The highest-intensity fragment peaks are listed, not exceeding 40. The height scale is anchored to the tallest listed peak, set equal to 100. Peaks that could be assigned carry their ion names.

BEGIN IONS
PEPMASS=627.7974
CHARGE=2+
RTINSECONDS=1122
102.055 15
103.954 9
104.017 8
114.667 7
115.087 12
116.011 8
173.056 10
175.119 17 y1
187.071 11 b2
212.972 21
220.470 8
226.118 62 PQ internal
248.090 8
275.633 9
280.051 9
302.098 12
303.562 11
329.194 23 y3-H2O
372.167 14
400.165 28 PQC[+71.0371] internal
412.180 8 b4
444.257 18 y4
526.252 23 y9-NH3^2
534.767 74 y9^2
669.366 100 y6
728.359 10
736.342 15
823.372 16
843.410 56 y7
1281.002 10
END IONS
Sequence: ADPQC[+71.0371]PQPATR
Probability correct: 0.99
Modifications: propionamide on C5
Calculated mass: 1253.5823 Da
Mass error: -1.6 ppm
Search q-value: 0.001
Neutral mass: 1253.580 Da
Order not shown by the fragments: A1-D2, P3-Q4, P6-Q7, P8-T10

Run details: The sample was obtained from Bos taurus. The sample: strain: German Holstein; material: kidney cortex and medulla; medium: total mixed ration, 15% crude protein. Digested with trypsin. Instrument: Q Exactive HF.